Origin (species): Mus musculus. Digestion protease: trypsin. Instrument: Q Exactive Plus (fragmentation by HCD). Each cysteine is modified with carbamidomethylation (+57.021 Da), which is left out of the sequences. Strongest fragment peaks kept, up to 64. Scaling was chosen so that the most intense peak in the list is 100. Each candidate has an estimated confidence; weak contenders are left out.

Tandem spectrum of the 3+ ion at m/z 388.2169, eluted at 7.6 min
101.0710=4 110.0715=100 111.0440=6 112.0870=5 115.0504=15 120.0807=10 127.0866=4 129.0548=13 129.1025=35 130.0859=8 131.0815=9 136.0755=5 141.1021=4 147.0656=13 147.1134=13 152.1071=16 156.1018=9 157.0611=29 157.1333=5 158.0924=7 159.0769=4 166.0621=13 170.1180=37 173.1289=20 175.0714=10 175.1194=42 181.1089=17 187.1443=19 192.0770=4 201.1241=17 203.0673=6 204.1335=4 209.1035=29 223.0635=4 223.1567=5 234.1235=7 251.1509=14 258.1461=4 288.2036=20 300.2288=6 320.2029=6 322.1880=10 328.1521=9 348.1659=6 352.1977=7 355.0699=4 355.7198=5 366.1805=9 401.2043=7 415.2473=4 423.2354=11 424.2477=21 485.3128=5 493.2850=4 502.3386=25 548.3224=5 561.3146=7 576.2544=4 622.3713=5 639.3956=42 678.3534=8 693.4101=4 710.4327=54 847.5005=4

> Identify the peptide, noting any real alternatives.
SDLHAHK[hydroxyisobutyryl]LR [good]

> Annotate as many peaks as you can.
110.0715: immonium H, 710.4327: y(5), 175.1194: y(1), 639.3956: y(4), 209.1035: int(HA), 502.3386: y(3), 424.2477: y(6)^2, 288.2036: y(2), 181.1089: int(HA-28), 251.1509: int(LH), 423.2354: int(AHK[hydroxyisobutyryl]), 322.1880: int(LHA), 175.0714: a(2), 366.1805: int(DLH), 158.0924: y(1)-17, 352.1977: int(HK[hydroxyisobutyryl]), 320.2029: y(4)^2, 203.0673: b(2), 622.3713: y(4)-17, 223.1567: int(LH-28), 485.3128: y(3)-17, 355.7198: y(5)^2, 112.0870: immonium R-17, 693.4101: y(5)-17, 847.5005: y(6)

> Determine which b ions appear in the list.
b2.

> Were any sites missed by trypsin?
Zero missed sites.

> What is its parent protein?
Hemoglobin subunit alpha (Hba, P01942), residues 85 to 93; it is shared, with other genes numbering 8.